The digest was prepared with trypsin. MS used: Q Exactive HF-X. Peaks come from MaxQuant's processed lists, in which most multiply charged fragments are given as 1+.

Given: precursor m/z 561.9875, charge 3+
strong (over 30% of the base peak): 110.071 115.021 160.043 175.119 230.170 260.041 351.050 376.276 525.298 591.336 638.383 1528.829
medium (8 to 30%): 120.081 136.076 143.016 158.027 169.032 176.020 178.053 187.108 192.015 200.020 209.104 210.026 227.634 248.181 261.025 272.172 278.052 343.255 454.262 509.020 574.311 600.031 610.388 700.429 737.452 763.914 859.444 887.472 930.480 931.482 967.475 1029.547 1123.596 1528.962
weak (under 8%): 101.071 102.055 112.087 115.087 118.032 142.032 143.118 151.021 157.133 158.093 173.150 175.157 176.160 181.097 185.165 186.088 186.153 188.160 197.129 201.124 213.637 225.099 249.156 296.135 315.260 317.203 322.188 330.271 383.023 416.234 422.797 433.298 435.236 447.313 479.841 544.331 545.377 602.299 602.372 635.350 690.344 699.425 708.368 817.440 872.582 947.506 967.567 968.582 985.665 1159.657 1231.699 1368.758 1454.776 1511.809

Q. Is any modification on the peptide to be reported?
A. Yes. Modification entry: a TMT 6/10/11-plex tag on the N-terminus.

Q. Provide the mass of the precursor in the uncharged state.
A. 1682.941 Da. Working: subtract the proton mass 1.00728 from the m/z, then multiply by 3.

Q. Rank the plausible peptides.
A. (+229.16)-SHALVAGIDRYPR, 0.99

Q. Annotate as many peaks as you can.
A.
  230.170 tag ion
  525.298 b3
  591.336 y4
  110.071 immonium H
  175.119 y1
  638.383 b4
  454.262 b2
  227.634 b2²⁺
  136.076 immonium Y
  610.388 a4
  859.444 y7-NH3
  931.482 y8-NH3 iso1
  930.480 y8-NH3
  1029.547 y9-NH3
  737.452 b5
  574.311 y4-NH3
  272.172 y2
  112.087 immonium R-NH3
  158.093 y1-NH3
  317.203 b1
  435.236 y3
  322.188 HAL internal
  947.506 y8
  1159.657 y10

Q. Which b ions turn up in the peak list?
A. b1, b2, b3, b4 and b5.

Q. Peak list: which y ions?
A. y1, y2, y3, y4, y8 and y10.

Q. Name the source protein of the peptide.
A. Large ribosomal subunit protein eL27 (RPL27, P61353), residues 39 to 51.